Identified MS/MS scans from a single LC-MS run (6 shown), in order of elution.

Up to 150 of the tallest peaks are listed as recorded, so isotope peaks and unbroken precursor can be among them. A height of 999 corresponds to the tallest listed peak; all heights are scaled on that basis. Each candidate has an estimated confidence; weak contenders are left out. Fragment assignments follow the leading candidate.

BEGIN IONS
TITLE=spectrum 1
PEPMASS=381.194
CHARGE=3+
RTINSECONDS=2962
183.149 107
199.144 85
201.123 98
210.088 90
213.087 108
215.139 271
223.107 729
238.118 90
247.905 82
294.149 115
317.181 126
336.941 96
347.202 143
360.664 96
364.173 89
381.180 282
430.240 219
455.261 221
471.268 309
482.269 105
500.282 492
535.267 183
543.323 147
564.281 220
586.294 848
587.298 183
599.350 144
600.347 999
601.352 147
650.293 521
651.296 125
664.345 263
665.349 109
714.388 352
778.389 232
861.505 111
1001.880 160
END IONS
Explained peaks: {"535.267": "y4", "650.293": "y5 +D", "778.389": "y6 +K", "201.123": "b2 +IS", "210.088": "y3-NH3²⁺", "471.268": "y4-CH4SO", "586.294": "y5-CH4SO", "714.388": "y6-CH4SO", "587.298": "y5-CH4SO 13C", "651.296": "y5 13C"}
First choice: ISYKDVM(ox)NR [90%]
Elemental formula: C48H80N14O16S
Order not shown by the fragments: I1-S2, V6-R9

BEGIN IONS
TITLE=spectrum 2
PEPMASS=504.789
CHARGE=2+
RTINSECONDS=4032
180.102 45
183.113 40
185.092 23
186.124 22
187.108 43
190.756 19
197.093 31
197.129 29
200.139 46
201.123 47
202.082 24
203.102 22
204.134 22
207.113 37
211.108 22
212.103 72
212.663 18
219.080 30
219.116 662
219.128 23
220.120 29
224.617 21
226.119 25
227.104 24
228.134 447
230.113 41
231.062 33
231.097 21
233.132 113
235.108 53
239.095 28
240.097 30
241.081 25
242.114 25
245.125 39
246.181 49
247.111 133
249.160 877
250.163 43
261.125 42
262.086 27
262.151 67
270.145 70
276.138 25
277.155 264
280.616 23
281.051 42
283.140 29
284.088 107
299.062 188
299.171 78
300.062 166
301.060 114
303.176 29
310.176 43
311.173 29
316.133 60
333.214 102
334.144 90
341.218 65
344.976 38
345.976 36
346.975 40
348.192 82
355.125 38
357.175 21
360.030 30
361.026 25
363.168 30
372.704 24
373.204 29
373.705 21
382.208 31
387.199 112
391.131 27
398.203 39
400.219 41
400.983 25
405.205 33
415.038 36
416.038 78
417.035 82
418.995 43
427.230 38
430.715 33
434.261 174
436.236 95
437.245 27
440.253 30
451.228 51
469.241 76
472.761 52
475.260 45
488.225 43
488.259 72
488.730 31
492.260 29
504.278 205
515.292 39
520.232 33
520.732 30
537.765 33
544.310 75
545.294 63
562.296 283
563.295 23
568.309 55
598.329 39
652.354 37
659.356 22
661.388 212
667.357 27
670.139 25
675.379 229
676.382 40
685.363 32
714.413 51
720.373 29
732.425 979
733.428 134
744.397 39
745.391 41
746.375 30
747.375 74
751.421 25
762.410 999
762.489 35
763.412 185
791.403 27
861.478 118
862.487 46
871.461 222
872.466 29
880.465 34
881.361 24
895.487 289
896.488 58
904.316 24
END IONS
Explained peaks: {"246.181": "y2 +VK", "333.214": "y3 +S", "434.261": "y4 +T", "661.388": "y6 +VQ", "732.425": "y7 +A", "895.487": "y8 +Y", "277.155": "b2 +LY", "348.192": "b3 +A", "544.310": "y5-H2O", "545.294": "y5-NH3", "714.413": "y7-H2O", "745.391": "b7-H2O", "746.375": "b7-NH3", "249.160": "a2", "299.171": "internal AVQ", "400.219": "internal AVQT", "250.163": "a2 13C", "733.428": "y7 13C", "896.488": "y8 13C"}
First choice: LYAVQTSVK [99%]
Elemental formula: C46H77N11O14
Order not shown by the fragments: V4-Q5, V8-K9
Probable co-eluting peptide: M(ox)VSISNVSR, 2+, precursor 504.76. Ions: b2 247.111, y2 262.151, b3 334.144, y4 475.260, y5 562.296, y6 675.379, b7 747.375, y7 762.410, y8 861.478

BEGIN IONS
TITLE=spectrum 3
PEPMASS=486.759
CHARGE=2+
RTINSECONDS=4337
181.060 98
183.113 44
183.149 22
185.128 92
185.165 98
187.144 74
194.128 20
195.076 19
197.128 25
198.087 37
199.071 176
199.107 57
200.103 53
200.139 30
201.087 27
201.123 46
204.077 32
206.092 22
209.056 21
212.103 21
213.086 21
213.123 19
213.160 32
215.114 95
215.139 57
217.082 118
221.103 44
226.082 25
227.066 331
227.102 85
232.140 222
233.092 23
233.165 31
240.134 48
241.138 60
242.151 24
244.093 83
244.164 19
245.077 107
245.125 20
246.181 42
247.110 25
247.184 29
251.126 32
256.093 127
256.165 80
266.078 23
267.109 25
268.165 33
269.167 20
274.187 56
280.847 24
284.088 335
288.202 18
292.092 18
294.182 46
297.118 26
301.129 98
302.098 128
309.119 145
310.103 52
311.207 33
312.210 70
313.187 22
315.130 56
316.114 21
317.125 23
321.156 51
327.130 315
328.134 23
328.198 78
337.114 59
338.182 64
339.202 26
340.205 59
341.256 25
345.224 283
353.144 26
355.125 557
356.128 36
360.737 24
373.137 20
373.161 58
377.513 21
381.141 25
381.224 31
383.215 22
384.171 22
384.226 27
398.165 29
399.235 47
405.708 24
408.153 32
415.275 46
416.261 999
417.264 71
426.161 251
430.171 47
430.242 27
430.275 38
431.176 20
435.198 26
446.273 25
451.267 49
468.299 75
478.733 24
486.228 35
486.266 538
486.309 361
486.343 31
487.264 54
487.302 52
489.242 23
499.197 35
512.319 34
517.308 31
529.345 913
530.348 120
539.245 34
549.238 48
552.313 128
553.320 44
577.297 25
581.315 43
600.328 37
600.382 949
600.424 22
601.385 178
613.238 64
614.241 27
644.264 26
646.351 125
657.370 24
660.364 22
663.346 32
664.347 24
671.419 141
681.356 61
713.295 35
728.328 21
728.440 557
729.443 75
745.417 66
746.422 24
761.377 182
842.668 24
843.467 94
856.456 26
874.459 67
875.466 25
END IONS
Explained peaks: {"232.140": "y2 +GR", "345.224": "y3 +L", "416.261": "y4 +A", "529.345": "y5 +L", "600.382": "y6 +A", "671.419": "y7 +A", "728.440": "y8 +G", "843.467": "y9 +D", "245.077": "b2 +ED", "302.098": "b3 +G", "373.137": "b4 +A", "215.114": "y2-NH3", "328.198": "y3-NH3", "399.235": "y4-NH3", "512.319": "y5-NH3", "227.066": "b2-H2O", "284.088": "b3-H2O", "355.125": "b4-H2O", "426.161": "b5-H2O", "539.245": "b6-H2O", "217.082": "a2", "185.128": "internal AL", "200.103": "internal GAA", "242.151": "internal ALG", "244.093": "internal DGA", "256.165": "internal AAL", "313.187": "internal GAAL", "315.130": "internal DGAA", "356.128": "b4-H2O 13C", "417.264": "y4 13C", "530.348": "y5 13C", "601.385": "y6 13C", "729.443": "y8 13C"}
First choice: EDGAALALGR [99%]
Elemental formula: C40H69N13O15
Order not shown by the fragments: G9-R10

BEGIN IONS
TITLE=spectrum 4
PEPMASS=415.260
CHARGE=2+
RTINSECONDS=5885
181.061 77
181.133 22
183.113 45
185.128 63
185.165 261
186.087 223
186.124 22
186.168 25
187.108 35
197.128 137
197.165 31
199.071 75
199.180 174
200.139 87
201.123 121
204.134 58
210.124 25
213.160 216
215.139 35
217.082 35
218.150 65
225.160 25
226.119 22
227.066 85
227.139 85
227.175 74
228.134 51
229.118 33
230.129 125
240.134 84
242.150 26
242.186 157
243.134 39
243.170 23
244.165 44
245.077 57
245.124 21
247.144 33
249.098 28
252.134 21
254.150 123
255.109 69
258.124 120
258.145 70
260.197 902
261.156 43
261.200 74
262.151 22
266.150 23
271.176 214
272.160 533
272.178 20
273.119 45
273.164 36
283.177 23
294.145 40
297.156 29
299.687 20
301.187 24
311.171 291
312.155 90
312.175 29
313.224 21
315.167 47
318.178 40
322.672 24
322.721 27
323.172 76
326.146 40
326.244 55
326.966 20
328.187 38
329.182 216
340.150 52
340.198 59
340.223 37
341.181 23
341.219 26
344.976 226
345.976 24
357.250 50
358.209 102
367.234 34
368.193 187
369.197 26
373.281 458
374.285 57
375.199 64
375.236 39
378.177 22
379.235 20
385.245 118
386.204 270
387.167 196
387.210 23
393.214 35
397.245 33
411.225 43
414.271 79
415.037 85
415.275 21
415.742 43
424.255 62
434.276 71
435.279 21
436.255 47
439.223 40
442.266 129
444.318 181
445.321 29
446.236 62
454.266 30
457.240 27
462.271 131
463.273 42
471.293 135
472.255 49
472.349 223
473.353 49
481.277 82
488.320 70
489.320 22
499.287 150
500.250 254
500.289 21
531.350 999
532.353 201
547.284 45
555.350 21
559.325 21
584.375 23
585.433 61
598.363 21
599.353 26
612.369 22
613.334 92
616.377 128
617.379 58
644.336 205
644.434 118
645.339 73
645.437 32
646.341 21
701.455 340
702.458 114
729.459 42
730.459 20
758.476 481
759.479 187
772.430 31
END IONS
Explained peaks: {"260.197": "y2 +LK", "373.281": "y3 +I", "444.318": "y4 +A", "531.350": "y5 +S", "644.434": "y6 +I", "322.721": "y6²⁺", "701.455": "y7 +G", "758.476": "y8 +G", "186.087": "b3 +AGG", "386.204": "b5 +IS", "457.240": "b6 +A", "242.186": "y2-H2O", "243.170": "y2-NH3", "368.193": "b5-H2O", "358.209": "a5", "228.134": "internal GGI", "240.134": "internal GIS-H2O", "254.150": "internal ISA-H2O", "258.145": "internal GIS", "272.160": "internal ISA", "315.167": "internal GGIS", "329.182": "internal GISA", "385.245": "internal ISAI", "261.200": "y2 13C", "273.164": "internal ISA 13C", "369.197": "b5-H2O 13C", "374.285": "y3 13C", "387.210": "b5 13C", "445.321": "y4 13C", "532.353": "y5 13C", "645.437": "y6 13C", "702.458": "y7 13C", "759.479": "y8 13C"}
First choice: AGGISAILK [99%]
Elemental formula: C37H68N10O11
Order not shown by the fragments: L8-K9

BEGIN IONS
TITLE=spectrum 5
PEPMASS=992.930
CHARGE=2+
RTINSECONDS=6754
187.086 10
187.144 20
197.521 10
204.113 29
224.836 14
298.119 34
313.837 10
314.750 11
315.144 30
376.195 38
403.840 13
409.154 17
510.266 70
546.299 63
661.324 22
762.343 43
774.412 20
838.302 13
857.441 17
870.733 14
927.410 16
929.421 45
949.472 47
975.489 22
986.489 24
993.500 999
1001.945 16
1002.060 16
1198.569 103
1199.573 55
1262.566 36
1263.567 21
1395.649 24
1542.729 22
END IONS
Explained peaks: {"376.195": "y3 +SNR", "546.299": "y5 +AV", "661.324": "y6 +D", "774.412": "y7 +L", "1262.566": "y11", "315.144": "b2 +WQ", "986.489": "y9-CH4SO", "1198.569": "y11-CH4SO", "298.119": "b2-NH3", "409.154": "internal FNM(ox)", "1199.573": "y11-CH4SO 13C", "1263.567": "y11 13C"}
First choice: WQFNM(ox)PDEM(ox)LDAVSNR [90%]
Elemental formula: C84H125N23O29S2
Order not shown by the fragments: W1-Q2, F3-M5, P6-M9, A12-V13, S14-R16

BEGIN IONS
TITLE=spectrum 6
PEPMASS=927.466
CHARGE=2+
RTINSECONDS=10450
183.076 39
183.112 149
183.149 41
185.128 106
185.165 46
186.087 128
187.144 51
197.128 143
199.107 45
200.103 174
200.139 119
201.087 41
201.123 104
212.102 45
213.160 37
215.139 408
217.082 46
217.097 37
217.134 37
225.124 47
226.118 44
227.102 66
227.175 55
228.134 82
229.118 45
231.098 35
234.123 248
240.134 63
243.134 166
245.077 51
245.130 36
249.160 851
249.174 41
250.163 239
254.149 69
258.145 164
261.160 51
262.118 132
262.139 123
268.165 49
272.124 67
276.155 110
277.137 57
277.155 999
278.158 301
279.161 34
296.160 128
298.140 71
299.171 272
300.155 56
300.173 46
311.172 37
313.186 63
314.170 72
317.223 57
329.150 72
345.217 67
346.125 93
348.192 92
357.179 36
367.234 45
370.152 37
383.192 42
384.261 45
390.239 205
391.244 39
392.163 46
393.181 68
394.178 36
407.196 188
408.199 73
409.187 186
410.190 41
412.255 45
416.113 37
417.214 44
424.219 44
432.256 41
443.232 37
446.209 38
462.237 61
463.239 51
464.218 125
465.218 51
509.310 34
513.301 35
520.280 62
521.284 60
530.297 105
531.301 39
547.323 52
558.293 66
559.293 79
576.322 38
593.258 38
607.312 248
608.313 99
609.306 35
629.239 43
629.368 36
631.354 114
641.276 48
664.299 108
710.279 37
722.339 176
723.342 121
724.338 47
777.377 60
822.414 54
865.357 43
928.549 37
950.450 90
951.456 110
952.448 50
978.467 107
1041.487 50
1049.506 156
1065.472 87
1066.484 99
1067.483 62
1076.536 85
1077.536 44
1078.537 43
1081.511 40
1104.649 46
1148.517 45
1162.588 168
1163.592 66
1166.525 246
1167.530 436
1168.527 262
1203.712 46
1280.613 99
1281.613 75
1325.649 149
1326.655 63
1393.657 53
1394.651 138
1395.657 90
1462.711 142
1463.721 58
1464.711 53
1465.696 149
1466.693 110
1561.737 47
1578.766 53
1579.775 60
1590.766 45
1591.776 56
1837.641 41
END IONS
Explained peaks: {"276.155": "y2 +EK", "407.196": "y3 +M", "520.280": "y4 +L", "607.312": "y5 +S", "722.339": "y6 +D", "950.450": "y8 +EV", "1065.472": "y9 +D", "1166.525": "y10 +T", "1393.657": "y12 +NI", "277.155": "b2 +IY", "390.239": "b3 +L", "1578.766": "b14", "258.145": "y2-H2O", "1148.517": "y10-H2O", "558.293": "b5-NH3", "1561.737": "b14-NH3", "249.160": "a2", "299.171": "internal LAN", "346.125": "internal TDE", "348.192": "internal YLA", "412.255": "internal LANI", "462.237": "internal YLAN", "250.163": "a2 13C", "278.158": "b2 13C", "279.161": "b2 13C2", "300.173": "internal LAN 13C", "391.244": "b3 13C", "408.199": "y3 13C", "608.313": "y5 13C", "723.342": "y6 13C", "1066.484": "y9 13C", "1067.483": "y9 13C2", "1579.775": "b14 13C"}
First choice: IYLANITDEVDSLMEK [99%]
Elemental formula: C81H132N18O29S
Order not shown by the fragments: I1-Y2, N5-I6, E9-V10, E15-K16
Probable co-eluting peptide: NFFLAGDYTYQHYLASMEGAALSGR, 3+, precursor 928.10. Ions: b2 262.118, b3 409.187, y4 432.256, y7 631.354, y10 978.467, y11 1049.506, y12 1162.588, y13 1325.649, y14 1462.711, y15 1590.766

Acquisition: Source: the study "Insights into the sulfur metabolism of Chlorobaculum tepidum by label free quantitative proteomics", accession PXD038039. The sample material stems from Chlorobaculum tepidum TLS. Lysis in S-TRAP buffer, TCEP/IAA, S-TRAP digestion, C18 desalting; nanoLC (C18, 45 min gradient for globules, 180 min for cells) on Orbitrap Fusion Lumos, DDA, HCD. Sample conditions: material: whole cell lysate; time: 20 hours post incubation. Proteolytic enzyme: trypsin. Method used for fragmentation: HCD.